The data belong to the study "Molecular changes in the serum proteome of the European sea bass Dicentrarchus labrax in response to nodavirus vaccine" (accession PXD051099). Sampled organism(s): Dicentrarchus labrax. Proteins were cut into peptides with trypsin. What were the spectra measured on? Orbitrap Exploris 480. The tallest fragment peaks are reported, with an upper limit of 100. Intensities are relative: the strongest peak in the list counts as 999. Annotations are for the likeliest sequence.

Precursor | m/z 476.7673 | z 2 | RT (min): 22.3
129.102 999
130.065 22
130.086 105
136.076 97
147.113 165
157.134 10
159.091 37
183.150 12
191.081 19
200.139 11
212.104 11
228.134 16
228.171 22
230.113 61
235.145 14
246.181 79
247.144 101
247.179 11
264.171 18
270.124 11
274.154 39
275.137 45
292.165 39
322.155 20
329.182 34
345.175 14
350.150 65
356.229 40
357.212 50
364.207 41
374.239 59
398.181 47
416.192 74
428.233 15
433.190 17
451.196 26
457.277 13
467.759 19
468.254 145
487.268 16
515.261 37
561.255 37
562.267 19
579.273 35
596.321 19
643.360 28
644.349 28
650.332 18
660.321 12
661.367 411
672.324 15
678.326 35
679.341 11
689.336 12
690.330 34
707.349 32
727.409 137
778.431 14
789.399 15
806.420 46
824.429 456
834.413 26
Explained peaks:
147.113  y1
246.181  y2
374.239  y3
661.367  y5
824.429  y6
292.165  b2
707.349  b5
806.420  b6
129.102  y1-H2O
130.086  y1-NH3
228.171  y2-H2O
356.229  y3-H2O
357.212  y3-NH3
457.277  y4-H2O
643.360  y5-H2O
274.154  b2-H2O
275.137  b2-NH3
562.267  b4-NH3
689.336  b5-H2O
690.330  b5-NH3
345.175  b5-H2O²⁺
789.399  b6-NH3
264.171  a2
467.759  parent-H2O²⁺
468.254  parent-NH3²⁺
200.139  int(QV-CO)
212.104  int(TQ-H2O)
228.134  int(QV)
230.113  int(TQ)
322.155  int(YW-CO)
329.182  int(TQV)
350.150  int(YW)
398.181  int(WTQ-H2O)
416.192  int(WTQ)
433.190  int(YWT-H2O)
451.196  int(YWT)
515.261  int(WTQV)
136.076  Imm-Y
159.091  Imm-W
Call: KYWTQVK 98%
PTMs: none
Elemental formula: C46H69N11O11
Theoretical neutral mass: 951.5178 Da
Backbone bonds with an ion: 5 of 6
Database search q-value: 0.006
Measured neutral mass: 951.520 Da
Order not shown by the fragments: W3-T4